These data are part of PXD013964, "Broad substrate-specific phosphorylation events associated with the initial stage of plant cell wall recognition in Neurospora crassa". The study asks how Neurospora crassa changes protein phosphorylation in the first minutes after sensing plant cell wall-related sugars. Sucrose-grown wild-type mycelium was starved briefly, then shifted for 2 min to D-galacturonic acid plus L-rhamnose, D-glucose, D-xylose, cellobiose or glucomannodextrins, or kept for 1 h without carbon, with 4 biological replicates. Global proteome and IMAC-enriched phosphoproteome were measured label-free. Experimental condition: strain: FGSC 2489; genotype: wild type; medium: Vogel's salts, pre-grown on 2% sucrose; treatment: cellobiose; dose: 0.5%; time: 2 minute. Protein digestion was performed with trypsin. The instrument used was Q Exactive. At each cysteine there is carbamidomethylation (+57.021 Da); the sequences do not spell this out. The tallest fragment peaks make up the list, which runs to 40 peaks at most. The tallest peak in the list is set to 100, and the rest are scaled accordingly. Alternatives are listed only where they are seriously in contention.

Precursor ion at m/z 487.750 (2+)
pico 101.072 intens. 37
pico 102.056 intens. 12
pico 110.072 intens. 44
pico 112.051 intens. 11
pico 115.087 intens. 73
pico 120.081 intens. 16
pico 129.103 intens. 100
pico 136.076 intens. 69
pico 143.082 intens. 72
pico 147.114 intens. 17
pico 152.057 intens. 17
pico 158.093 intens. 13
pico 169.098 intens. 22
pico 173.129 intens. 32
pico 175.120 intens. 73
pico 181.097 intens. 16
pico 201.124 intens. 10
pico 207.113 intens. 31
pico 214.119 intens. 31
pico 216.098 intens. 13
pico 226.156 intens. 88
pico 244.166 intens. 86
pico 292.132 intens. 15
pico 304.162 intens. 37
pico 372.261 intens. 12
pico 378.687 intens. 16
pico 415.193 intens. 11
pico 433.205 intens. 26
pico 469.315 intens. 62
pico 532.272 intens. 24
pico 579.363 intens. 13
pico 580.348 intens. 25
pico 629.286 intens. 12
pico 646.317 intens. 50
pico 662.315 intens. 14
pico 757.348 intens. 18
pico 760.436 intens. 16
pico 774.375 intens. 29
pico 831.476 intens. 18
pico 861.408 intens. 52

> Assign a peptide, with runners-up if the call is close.
LSQNVEER
Estimated confidence: secure, 99%

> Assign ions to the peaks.
* 175.120 = y1
* 304.162 = y2
* 433.205 = y3
* 532.272 = y4
* 646.317 = y5
* 774.375 = y6
* 861.408 = y7
* 201.124 = b2
* 158.093 = y1-NH3
* 415.193 = y3-H2O
* 629.286 = y5-NH3
* 757.348 = y6-NH3
* 378.687 = y6-H2O++
* 173.129 = a2
* 101.072 = imm Q
* 102.056 = imm E

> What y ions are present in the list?
y1, y2, y3, y4, y5, y6 and y7.

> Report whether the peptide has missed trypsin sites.
Zero.